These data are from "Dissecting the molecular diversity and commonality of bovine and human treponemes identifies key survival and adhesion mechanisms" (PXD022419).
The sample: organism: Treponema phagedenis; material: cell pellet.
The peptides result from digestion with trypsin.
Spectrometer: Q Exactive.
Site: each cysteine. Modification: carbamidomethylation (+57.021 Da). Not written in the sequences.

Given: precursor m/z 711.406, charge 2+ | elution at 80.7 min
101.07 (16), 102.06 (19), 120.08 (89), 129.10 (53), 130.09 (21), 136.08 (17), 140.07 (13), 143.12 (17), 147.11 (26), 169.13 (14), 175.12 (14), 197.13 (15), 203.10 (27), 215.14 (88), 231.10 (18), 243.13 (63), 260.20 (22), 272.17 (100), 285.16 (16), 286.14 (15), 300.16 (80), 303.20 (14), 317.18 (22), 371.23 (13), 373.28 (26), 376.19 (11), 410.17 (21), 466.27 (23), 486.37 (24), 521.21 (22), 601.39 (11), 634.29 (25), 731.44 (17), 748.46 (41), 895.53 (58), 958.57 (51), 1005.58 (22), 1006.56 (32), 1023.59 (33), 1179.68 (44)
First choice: IEGVQFFDILLK
Est. probability: 99%
Chemical formula: C69H108N14O18
Share of listed intensity explained: 66%
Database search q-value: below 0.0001
Protein match: FAD synthase (FUT82_02985, A0A0B7GWF4)
Observed mass: 1420.797 Da
Residues whose order the peaks leave open: I1-E2
Ions assigned:
mz,ion
147.11,y(1)
260.20,y(2)
373.28,y(3)
486.37,y(4)
601.39,y(5)
748.46,y(6)
895.53,y(7)
1023.59,y(8)
1179.68,y(10)
243.13,b(2)
300.16,b(3)
129.10,y(1)-H2O
130.09,y(1)-NH3
1005.58,y(8)-H2O
1006.56,y(8)-NH3
215.14,a(2)
285.16,int GVQ
286.14,int EGV
376.19,int FDI
410.17,int FFD
101.07,imm(Q)
102.06,imm(E)
120.08,imm(F)